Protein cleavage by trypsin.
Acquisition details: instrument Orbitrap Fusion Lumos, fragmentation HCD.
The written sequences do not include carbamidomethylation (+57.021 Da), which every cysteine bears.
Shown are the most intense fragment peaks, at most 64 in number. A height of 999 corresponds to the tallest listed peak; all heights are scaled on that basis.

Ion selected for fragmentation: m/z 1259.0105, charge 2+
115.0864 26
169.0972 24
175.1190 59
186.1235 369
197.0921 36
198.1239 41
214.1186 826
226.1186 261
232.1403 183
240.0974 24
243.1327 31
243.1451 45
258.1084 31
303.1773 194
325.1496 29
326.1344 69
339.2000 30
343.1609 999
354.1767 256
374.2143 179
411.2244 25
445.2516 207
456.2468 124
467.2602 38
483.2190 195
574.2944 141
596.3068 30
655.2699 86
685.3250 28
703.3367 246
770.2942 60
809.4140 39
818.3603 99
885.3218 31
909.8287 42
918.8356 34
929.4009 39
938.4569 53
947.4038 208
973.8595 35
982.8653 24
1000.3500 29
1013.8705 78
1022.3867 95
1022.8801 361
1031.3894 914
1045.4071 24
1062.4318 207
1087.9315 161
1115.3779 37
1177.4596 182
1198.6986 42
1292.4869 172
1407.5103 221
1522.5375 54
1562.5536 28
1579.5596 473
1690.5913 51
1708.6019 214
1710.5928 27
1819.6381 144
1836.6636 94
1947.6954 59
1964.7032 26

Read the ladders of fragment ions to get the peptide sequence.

Converting the precursor at m/z 1259.0105 (2+) to neutral mass gives 2516.006 Da.

Start at 19.018 (water plus a proton) and follow the y series from the C-terminus:
y1 175.1190: +156.1012 = R
y2 232.1403: +57.0213 = G
y3 303.1773: +71.0370 = A
y4 374.2143: +71.0370 = A
y5 445.2516: +71.0373 = A
y6 574.2944: +129.0428 = E
y7 703.3367: +129.0423 = E
y8 818.3603: +115.0236 = D
y9 947.4038: +129.0435 = E
y10 1062.4318: +115.0280 = D
y11 1177.4596: +115.0278 = D
y12 1292.4869: +115.0273 = D
y13 1407.5103: +115.0234 = D
y14 1522.5375: +115.0272 = D
y15 1579.5596: +57.0221 = G
y16 1708.6019: +129.0423 = E
y17 1836.6636: +128.0617 = Q
Last y -> MH+ (whole peptide): 680.35 = an open gap

b ions read from the N-terminal end; the starting point is a proton (1.007):
b2 214.1186: +213.1113 = a gap, perhaps G + R, or N + V
b3 343.1609: +129.0423 = E
b4 456.2468: +113.0859 = L/I
b? 809.4140: +353.1672 = an open gap
b? 938.4569: +129.0429 = E

The complement of y 1836.6636 lies 225.11 from b 456.2468: a gap, perhaps P + Q

Result: [213.1113 Da]EL[225.11 Da]QEGDDDDDEDEEAAAGR, incomplete where a mass is shown. L = Leu or Ile.

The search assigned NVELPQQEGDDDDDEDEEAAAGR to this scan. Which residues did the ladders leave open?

The gap of 213.1113 is NV, calculated 213.111.
The gap of 225.11 is PQ, calculated 225.111.
Whole peptide: calculated 2516.006 Da, measured 2516.006.

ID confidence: 0.99
Peak labels:
m/z 175.1190: y(1)
m/z 186.1235: a(2)
m/z 197.0921: b(2)-NH3
m/z 198.1239: internal PQ-CO
m/z 214.1186: b(2)
m/z 226.1186: internal PQ
m/z 232.1403: y(2)
m/z 240.0974: internal QE-H2O
m/z 243.1327: internal EL
m/z 258.1084: internal QE
m/z 303.1773: y(3)
m/z 325.1496: b(3)-H2O
m/z 326.1344: b(3)-NH3
m/z 339.2000: internal LPQ
m/z 343.1609: b(3)
m/z 354.1767: internal PQQ
m/z 374.2143: y(4)
m/z 445.2516: y(5)
m/z 456.2468: b(4)
m/z 467.2602: internal LPQQ
m/z 483.2190: internal PQQE
m/z 574.2944: y(6)
m/z 655.2699: internal PQQEGD
m/z 685.3250: y(7)-H2O
m/z 703.3367: y(7)
m/z 809.4140: b(7)
m/z 818.3603: y(8)
m/z 909.8287: y(17)-H2O++
m/z 918.8356: y(17)++
m/z 929.4009: y(9)-H2O
m/z 938.4569: b(8)
m/z 947.4038: y(9)
m/z 973.8595: y(18)-H2O++
m/z 982.8653: y(18)++
m/z 1022.3867: y(19)-H2O++
m/z 1022.8801: y(19)-NH3++
m/z 1031.3894: y(19)++
m/z 1045.4071: y(10)-NH3
m/z 1062.4318: y(10)
m/z 1087.9315: y(20)++
m/z 1177.4596: y(11)
m/z 1292.4869: y(12)
m/z 1407.5103: y(13)
m/z 1522.5375: y(14)
m/z 1579.5596: y(15)
m/z 1690.5913: y(16)-H2O
m/z 1708.6019: y(16)
m/z 1819.6381: y(17)-NH3
m/z 1836.6636: y(17)
m/z 1947.6954: y(18)-NH3